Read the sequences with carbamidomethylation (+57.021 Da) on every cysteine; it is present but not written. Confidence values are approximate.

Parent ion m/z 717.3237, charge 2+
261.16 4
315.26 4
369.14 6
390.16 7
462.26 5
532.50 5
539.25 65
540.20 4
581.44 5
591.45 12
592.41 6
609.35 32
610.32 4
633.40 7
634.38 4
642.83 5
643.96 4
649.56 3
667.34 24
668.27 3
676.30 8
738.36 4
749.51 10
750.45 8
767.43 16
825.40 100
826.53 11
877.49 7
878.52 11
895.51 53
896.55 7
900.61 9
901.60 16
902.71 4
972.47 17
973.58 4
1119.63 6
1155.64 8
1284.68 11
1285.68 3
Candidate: NSLFFSAQPYEM
Match confidence: 0.99
Chemical formula: C66H92N14O20S
Calculated mass: 1432.6333 Da
Precursor error: -0.3 ppm
Share of listed intensity explained: 82%
Cleavages seen: 8 of 11
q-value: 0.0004
Measured neutral mass: 1432.633 Da
Peptide ends: one end was not made by the enzyme
Residues whose order the peaks leave open: N1-L3, P9-Y10
Identified fragments: 261.16 [y2-H2O], 315.26 [b3], 462.26 [b4], 539.25 [y4], 540.20 [y4 isotope], 581.44 [a5], 591.45 [b5-H2O], 609.35 [b5], 610.32 [b5 isotope], 667.34 [y5], 668.27 [y5 isotope], 738.36 [y6], 749.51 [b7-H2O], 767.43 [b7], 825.40 [y7], 826.53 [y7 isotope], 877.49 [b8-H2O], 878.52 [b8-NH3], 895.51 [b8], 896.55 [b8 isotope], 972.47 [y8], 973.58 [y8 isotope], 1119.63 [y9], 1155.64 [b10], 1284.68 [b11], 1285.68 [b11 isotope]

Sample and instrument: The proteins had been digested by trypsin. MS instrument: LTQ Orbitrap Velos | fragmentation: CID. Low-resolution MS/MS; allow 0.5 m/z on fragment masses.